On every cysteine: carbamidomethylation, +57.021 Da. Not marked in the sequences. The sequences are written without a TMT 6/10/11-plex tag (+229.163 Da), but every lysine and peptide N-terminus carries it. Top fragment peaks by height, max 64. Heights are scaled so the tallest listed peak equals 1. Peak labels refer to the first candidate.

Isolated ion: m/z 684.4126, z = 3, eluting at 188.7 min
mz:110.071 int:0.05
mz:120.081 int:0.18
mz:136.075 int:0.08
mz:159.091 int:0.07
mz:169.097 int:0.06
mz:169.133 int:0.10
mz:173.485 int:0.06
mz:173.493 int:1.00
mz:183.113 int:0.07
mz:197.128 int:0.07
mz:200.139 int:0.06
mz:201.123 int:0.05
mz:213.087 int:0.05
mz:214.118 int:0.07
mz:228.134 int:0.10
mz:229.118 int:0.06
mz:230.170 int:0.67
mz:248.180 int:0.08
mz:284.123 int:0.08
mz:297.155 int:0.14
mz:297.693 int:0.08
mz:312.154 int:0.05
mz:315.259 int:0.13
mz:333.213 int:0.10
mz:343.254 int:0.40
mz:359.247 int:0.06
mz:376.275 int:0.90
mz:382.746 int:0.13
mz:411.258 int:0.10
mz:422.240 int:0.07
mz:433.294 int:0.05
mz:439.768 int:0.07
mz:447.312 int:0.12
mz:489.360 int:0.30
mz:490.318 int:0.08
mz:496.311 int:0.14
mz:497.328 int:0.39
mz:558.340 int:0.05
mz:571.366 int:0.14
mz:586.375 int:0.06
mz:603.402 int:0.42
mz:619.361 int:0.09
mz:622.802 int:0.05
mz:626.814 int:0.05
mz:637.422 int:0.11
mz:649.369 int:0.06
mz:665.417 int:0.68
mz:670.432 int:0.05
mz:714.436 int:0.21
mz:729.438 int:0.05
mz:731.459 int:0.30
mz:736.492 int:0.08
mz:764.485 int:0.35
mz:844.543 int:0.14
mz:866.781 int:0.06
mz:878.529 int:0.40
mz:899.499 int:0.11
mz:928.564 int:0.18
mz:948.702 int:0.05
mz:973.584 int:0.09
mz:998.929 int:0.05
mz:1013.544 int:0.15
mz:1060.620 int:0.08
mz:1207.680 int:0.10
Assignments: 169.097 (int. PA), 183.113 (int. LS-H2O), 200.139 (int. NL-CO), 201.123 (int. LS), 214.118 (int. VN), 228.134 (int. NL), 230.170 (tag ion), 315.259 (a1), 343.254 (b1), 359.247 (y1-NH3), 376.275 (y1), 422.240 (int. PGPAV), 489.360 (y2), 497.328 (b3), 586.375 (y3-NH3), 603.402 (y3), 637.422 (a5), 665.417 (b5), 714.436 (y4-NH3), 731.459 (y4), 736.492 (a6), 764.485 (b6), 844.543 (y5), 878.529 (b7), 973.584 (y6), 1060.620 (y7), 1207.680 (b10)
Candidate: LPGPAVNLSEIQNIK (confidence 99%)
Modifications: only the fixed ones | Calculated mass: 2050.2192 Da | Precursor error: -1.6 ppm | Bond coverage: 12 of 14 | Species: Sus scrofa | Measured neutral mass: 2050.216 Da | Order taken from the database: P2-G3, P4-A5
Probable co-eluting peptide: ILDVNDNIPVIENK, charge 3, m/z 685.40; its peaks: 490.318 (y2), 571.366 (b3), 619.361 (y3), 670.432 (b4), 899.499 (b6), 928.564 (y6), 1013.544 (b7)

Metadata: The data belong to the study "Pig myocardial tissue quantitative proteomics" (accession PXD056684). Organism: Sus scrofa domesticus. The sample: strain: Large White; material: myocardial tissue. Cleaved with trypsin. Fragment spectra were generated by HCD and measured on Orbitrap Fusion.